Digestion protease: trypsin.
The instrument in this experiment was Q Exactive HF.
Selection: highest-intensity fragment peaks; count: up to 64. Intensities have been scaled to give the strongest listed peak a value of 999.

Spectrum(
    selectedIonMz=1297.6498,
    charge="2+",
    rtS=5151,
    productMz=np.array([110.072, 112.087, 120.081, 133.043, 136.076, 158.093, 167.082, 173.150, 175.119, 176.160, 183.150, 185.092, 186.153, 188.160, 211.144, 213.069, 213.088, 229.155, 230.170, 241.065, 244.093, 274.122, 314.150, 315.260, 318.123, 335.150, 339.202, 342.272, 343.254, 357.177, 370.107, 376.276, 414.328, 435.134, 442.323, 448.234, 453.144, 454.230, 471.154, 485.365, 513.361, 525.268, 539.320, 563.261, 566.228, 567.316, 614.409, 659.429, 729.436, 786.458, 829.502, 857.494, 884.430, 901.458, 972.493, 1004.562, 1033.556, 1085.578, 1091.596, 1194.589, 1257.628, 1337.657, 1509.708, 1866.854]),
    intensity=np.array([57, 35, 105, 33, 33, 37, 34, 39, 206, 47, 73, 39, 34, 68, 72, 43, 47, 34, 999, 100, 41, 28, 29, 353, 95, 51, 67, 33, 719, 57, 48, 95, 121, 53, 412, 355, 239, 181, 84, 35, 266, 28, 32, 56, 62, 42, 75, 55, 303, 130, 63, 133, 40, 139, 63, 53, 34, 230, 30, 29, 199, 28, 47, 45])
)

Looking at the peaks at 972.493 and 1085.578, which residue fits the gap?
The separation is 113.085, consistent with leucine or isoleucine (L/I) at residue mass 113.084.

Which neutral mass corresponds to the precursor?
Mass (neutral) 2593.285 Da, computed as (m/z − 1.00728) × 2.

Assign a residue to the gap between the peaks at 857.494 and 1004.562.
Between the peaks lies a gap of 147.068, matching phenylalanine (F), for which the residue mass is 147.068.

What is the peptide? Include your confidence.
(tmt)-LVATDGAFSMDGDIAPLQDIC(cam)R
ID confidence: almost certain, 99%

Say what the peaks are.
175.12 y1 | 335.15 y2 | 448.23 y3 | 563.26 y4 | 901.46 y7 | 972.49 y8 | 1085.58 y9 | 1257.63 y11 | 343.25 b1 | 442.32 b2 | 513.36 b3 | 614.41 b4 | 729.44 b5 | 786.46 b6 | 857.49 b7 | 1004.56 b8 | 1091.60 b9 | 1337.66 b11 | 1509.71 b13 | 158.09 y1-NH3 | 318.12 y2-NH3 | 884.43 y7-NH3 | 315.26 a1 | 414.33 a2 | 485.37 a3 | 829.50 a7 | 183.15 internal PL-CO | 211.14 internal PL | 244.09 internal QD | 274.12 internal IC(cam) | 339.20 internal PLQ | 357.18 internal LQD | 454.23 internal PLQD | 567.32 internal PLQDI | 112.09 imm R-NH3 | 120.08 imm F | 133.04 imm C(cam) | 230.17 intact tag

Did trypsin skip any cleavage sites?
The peptide contains none.

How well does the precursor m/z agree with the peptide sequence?
The calculated m/z comes out at 1297.6432, for an error of +5.1 ppm.